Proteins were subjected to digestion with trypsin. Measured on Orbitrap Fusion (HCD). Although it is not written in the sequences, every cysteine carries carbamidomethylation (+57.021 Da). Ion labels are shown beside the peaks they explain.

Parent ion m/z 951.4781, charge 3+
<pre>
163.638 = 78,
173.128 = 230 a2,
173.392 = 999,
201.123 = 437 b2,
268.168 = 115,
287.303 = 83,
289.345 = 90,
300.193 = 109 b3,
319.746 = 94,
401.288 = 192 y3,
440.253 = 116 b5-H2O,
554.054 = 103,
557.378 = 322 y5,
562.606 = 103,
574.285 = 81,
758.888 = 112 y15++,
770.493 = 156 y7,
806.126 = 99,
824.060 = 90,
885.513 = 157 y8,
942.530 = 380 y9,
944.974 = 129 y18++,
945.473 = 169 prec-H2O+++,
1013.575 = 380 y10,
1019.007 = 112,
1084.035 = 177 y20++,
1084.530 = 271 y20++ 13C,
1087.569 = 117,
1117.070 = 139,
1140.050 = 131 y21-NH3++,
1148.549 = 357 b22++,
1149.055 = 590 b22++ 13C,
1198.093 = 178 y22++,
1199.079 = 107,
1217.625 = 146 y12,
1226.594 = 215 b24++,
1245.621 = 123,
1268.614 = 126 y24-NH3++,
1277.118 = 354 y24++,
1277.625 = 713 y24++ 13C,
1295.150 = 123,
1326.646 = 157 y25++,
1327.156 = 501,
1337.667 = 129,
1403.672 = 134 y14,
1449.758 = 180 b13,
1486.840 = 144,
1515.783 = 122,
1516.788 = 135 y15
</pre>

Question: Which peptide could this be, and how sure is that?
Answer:
#1 TVVTGVEMFN(+0.98)KELGEGM(+15.99)AGDNVGVLLR, 0.95